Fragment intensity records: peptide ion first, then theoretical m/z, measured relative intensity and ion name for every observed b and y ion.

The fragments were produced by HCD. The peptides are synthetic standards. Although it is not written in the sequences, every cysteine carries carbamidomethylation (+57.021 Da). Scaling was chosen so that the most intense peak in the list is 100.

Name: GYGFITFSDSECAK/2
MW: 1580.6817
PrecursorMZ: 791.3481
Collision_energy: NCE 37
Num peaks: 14
147.113 11 y1
218.150 15 y2
221.092 72 b2
278.114 100 b3
378.181 71 y3
425.182 11 b4
507.223 19 y4
594.255 50 y5
709.282 21 y6
796.314 45 y7
943.383 38 y8
1044.430 58 y9
1157.514 18 y10
1361.604 3 y12

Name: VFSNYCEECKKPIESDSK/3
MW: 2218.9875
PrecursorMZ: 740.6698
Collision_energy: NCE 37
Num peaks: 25
147.113 14 y1
234.145 72 y2
247.144 31 b2
334.176 6 b3
349.172 10 y3
388.195 2 y7^2
436.204 34 y4
565.246 29 y5
596.306 3 y10^2
611.282 4 b5
678.330 8 y6
725.348 5 y12^2
771.313 3 b6
775.383 100 y7
805.363 17 y13^2
886.895 14 y14^2
903.478 22 y8
943.917 5 y15^2
987.433 15 y16^2
1031.573 9 y9
1060.967 3 y17^2
1191.604 7 y10
1320.646 6 y11
1449.689 6 y12
1609.720 3 y13

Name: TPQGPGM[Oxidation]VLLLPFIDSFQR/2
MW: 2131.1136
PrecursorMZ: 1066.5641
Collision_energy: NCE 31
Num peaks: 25
175.119 12 y1
199.108 5 b2
303.178 2 y2
327.166 2 b3
384.188 8 b4
481.241 1 b5
537.278 43 y4
652.305 9 y5
685.297 3 b7
765.389 5 y6
784.366 4 b8
897.450 3 b9
903.485 3 y16^2
912.457 3 y7
1009.510 100 y8
1010.534 24 b10
1016.040 4 y18^2
1122.594 37 y9
1123.618 12 b11
1235.678 31 y10
1348.762 36 y11
1447.831 16 y12
1651.888 2 y14
1748.940 3 y15
1805.962 3 y16

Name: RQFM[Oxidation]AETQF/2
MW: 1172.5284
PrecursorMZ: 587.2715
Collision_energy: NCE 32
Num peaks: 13
166.086 42 y1
285.167 11 b2
290.139 24 b4^2
294.145 12 y2
325.658 10 b5^2
395.193 6 y3
432.235 14 b3
440.703 16 b7^2
579.271 44 b4
650.308 46 b5
779.350 100 b6
880.398 38 b7
1008.457 28 b8